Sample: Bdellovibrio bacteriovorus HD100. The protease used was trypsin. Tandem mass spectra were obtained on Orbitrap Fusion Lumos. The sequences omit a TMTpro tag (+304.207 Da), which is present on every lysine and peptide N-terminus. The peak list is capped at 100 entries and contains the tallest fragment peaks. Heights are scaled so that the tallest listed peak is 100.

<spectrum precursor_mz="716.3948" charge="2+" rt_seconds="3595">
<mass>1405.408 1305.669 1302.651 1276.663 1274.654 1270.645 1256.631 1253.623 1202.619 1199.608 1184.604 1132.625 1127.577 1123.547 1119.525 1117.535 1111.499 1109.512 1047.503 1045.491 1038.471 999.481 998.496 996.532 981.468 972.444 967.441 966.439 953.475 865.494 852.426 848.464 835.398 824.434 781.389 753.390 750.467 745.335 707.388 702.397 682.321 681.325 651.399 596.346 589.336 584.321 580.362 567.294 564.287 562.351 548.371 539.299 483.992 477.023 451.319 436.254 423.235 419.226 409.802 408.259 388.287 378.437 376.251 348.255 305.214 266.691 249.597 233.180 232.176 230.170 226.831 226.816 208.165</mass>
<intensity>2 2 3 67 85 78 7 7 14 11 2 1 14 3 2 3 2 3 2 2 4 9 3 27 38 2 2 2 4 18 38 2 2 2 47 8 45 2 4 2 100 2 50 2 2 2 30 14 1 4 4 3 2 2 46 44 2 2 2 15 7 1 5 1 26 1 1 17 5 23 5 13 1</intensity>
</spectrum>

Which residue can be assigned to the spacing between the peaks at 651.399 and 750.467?
Here the gap is 99.068, a match for valine (V) with its residue mass of 99.068.

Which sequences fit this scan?
MMDVAEK - 0.99

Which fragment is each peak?
682.321 = b3, 651.399 = y3, 781.389 = b4, 451.319 = y1, 750.467 = y4, 436.254 = b1, 852.426 = b5, 981.468 = b6, 580.362 = y2, 996.532 = y6, 305.214 = tag ion, 865.494 = y5, 408.259 = a1, 567.294 = b2, 753.390 = a4, 707.388 = precursor-H2O²⁺, 562.351 = y2-H2O, 953.475 = a6, 539.299 = a2, 824.434 = a5, 848.464 = y5-NH3

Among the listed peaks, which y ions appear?
y1, y2, y3, y4, y5 and y6.

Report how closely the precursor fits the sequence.
The calculated m/z is 716.3952, so the error is -0.6 ppm.